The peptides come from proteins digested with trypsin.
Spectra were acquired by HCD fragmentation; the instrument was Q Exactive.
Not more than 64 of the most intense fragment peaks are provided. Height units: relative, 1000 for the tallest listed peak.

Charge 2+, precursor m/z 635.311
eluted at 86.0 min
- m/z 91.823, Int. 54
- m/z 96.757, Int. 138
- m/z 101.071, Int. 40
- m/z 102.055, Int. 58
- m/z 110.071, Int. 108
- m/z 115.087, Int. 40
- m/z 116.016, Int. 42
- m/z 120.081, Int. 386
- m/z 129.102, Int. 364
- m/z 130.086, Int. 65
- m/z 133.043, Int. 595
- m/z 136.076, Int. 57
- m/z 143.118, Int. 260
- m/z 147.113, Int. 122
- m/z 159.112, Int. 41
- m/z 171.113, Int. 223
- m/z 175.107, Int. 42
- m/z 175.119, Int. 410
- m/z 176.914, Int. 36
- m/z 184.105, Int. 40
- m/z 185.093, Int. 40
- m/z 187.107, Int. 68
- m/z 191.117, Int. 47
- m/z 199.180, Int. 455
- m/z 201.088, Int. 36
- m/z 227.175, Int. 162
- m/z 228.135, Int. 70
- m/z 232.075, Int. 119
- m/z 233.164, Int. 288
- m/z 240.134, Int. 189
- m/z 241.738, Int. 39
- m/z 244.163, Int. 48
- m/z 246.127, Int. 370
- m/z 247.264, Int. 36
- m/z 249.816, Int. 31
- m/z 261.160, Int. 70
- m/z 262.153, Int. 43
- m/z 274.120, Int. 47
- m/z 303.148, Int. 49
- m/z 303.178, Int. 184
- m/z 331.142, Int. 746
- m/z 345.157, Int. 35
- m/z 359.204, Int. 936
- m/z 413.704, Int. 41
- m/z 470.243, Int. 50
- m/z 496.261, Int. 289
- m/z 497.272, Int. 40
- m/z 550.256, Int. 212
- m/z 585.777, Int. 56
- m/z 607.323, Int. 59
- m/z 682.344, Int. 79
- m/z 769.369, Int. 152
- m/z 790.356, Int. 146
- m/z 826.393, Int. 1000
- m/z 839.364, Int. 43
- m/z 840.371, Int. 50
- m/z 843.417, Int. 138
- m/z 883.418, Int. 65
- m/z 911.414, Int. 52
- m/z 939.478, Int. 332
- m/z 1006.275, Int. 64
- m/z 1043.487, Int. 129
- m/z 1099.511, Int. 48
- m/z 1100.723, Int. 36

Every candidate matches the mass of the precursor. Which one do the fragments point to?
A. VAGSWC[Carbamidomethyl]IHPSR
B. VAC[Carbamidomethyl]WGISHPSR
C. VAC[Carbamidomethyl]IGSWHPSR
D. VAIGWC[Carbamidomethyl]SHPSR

Final answer: C, VAC[Carbamidomethyl]IGSWHPSR. b and y ions with a match: 11 for A, 12 for B, 16 for C and 9 for D.

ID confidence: confident
Matched peaks: 110.07 -> H immonium, 133.04 -> C(cam) immonium, 143.12 -> a2+, 171.11 -> b2+, 175.12 -> y1+, 185.09 -> internal PS, 232.08 -> internal AC[Carbamidomethyl], 246.13 -> internal C[Carbamidomethyl]I-CO, 262.15 -> y2+, 274.12 -> internal C[Carbamidomethyl]I, 303.15 -> a3+, 331.14 -> b3+, 345.16 -> internal AC[Carbamidomethyl]I, 359.20 -> y3+, 413.70 -> y7++, 470.24 -> y8++, 496.26 -> y4+, 550.26 -> y9++, 585.78 -> y10++, 682.34 -> y5+, 769.37 -> y6+, 826.39 -> y7+, 883.42 -> a8+, 911.41 -> b8+, 939.48 -> y8+, 1099.51 -> y9+